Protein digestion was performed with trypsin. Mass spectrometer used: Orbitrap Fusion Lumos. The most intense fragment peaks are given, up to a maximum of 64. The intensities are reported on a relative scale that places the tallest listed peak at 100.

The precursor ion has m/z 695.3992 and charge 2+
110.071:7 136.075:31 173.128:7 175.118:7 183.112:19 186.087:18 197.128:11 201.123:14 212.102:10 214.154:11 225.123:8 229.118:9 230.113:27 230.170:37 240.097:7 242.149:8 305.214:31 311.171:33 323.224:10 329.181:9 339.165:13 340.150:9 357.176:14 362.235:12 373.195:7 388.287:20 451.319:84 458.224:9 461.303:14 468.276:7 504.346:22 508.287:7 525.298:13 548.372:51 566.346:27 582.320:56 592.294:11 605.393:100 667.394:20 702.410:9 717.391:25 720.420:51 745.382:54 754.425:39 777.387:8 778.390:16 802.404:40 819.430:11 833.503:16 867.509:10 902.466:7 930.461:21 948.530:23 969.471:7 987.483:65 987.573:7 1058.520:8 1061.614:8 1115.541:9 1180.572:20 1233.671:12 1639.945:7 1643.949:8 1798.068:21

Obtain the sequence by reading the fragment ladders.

Precursor neutral mass is 1388.784 Da (m/z 695.3992, charge state 2+).

Beginning at water plus a proton (19.018), read the y ions from the C-terminus:
y1 451.319: +432.301 = K(+304.21)
y2 548.372: +97.053 = P
y3 605.393: +57.021 = G
y4 720.420: +115.027 = D
y5 833.503: +113.083 = L/I
y6 948.530: +115.027 = D
y7 1061.614: +113.084 = L/I
Step from the last y ion to MH+: 328.18 = a gap (residues unknown)

Series: b; read from: N-terminus; start: a proton (1.007):
b2 201.123: +200.116 = maybe L/I + S, or T + V; order not shown
b3 329.181: +128.058 = Q

These steps get as far as {200.116}QLDLDGPK(tmtpro), leaving the gaps open. Any L could be I.

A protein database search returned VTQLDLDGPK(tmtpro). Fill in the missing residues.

VT weighs 200.116, for the gap of 200.116.
Whole peptide: calculated 1388.784 Da, measured 1388.784.

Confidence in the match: 99%
Ions assigned:
605.39: y3
451.32: y1
720.42: y4
548.37: y2
311.17: b3-H2O
305.21: cleaved tag
948.53: y6
183.11: b2-H2O
833.50: y5
201.12: b2
357.18: internal QLD
458.22: internal TQLD
329.18: b3
702.41: y4-H2O
1061.61: y7
173.13: a2